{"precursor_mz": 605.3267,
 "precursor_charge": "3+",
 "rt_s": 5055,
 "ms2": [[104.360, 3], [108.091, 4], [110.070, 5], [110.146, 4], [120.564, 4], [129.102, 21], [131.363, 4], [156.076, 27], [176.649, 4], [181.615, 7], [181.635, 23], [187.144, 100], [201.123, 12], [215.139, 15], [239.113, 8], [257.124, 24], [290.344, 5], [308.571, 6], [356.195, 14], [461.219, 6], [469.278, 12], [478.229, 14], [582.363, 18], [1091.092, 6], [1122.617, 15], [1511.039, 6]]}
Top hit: TLADKYPSENLLLVTH, probable
PTMs: none; Elemental formula: C82H132N20O26; Error: -2.1 ppm; Intensity explained: 72%; Backbone bonds with an ion: 7 of 15; Measured neutral mass: 1812.958 Da
Ions assigned: 187.14 = a2; 156.08 = y1; 257.12 = y2; 582.36 = y5; 215.14 = b2; 1122.62 = y10; 356.20 = y3; 478.23 = internal ADKY; 201.12 = internal VT; 469.28 = y4; 239.11 = y2-18; 110.07 = Imm-H

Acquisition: Sample source (organism): Arabidopsis thaliana. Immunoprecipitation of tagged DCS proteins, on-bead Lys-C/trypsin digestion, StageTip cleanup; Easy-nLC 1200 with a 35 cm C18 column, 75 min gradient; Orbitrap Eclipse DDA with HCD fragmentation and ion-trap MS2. Sample conditions: genotype: DCS1 overexpression (YFP tag); treatment: immunoprecipitation bait DCS1 (YFP tag). Digestion: trypsin. Ion dissociation was performed by HCD.